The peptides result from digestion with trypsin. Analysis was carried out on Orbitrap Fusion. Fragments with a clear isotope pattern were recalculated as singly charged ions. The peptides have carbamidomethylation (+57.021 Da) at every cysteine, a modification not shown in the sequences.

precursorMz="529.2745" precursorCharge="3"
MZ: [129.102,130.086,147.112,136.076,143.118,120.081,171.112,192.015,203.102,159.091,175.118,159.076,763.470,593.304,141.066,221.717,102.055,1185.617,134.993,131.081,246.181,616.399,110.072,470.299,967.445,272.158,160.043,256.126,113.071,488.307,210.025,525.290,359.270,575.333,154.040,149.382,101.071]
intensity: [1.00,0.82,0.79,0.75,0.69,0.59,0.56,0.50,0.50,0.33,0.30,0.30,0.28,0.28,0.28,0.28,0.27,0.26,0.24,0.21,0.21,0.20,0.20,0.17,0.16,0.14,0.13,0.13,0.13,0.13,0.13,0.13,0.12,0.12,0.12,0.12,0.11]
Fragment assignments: 102.055 = imm. E; 120.081 = imm. F; 129.102 = y1-H2O; 130.086 = y1-NH3; 131.081 = int. GT-CO; 136.076 = imm. Y; 141.066 = int. GT-H2O; 143.118 = a2; 147.112 = y1; 159.076 = int. GT; 171.112 = b2; 246.181 = y2; 272.158 = b3; 359.270 = y3; 470.299 = y4-H2O; 488.307 = y4; 593.304 = y10++; 616.399 = y5; 763.470 = y6; 1185.617 = y10
Best hit: LGTEGSDYFKELVK
Estimated confidence: almost certain, 99%
Next best: none in contention
PTMs: none
Molecular formula: C72H112N16O24
Calculated monoisotopic mass: 1584.8035 Da
Precursor mass error: -1.2 ppm
Measured neutral mass: 1584.802 Da